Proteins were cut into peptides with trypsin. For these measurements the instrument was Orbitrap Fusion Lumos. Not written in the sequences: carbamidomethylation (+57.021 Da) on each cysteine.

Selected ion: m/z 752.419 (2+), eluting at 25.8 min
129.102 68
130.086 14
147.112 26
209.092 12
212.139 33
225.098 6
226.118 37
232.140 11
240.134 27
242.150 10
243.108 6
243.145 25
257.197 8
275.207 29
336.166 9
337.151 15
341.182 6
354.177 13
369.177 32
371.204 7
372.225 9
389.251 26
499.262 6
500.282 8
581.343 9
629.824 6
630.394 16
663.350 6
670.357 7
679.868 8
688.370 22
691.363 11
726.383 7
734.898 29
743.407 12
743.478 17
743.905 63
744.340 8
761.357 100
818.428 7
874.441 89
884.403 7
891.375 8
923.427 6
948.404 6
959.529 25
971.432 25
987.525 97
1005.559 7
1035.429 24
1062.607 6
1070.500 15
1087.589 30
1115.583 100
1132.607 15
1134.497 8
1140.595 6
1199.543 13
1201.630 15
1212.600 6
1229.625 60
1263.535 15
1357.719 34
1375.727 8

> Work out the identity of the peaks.
y1 147.112
y2 275.207
y3 389.251
y5 630.394
y6 743.478
y9(2+) 581.343
b4 499.262
b6 761.357
b7 874.441
b8 987.525
b9 1115.583
b10 1229.625
b11 1357.719
y1-18 129.102
y1-17 130.086
y2-18 257.197
y3-17 372.225
y4-17 500.282
b10-17 1212.600
b11-18(2+) 670.357
a8 959.529
a9 1087.589
a10 1201.630
precursor-18(2+) 743.407
precursor-17(2+) 743.905
internal LQ 242.150
internal QN 243.108
internal NK 243.145
internal QNK 371.204

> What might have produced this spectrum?
LNDRFDILQNKK
Certainty: 99%

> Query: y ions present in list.
y1, y2, y3, y5, y6 and y9.

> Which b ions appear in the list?
b4, b6, b7, b8, b9, b10 and b11.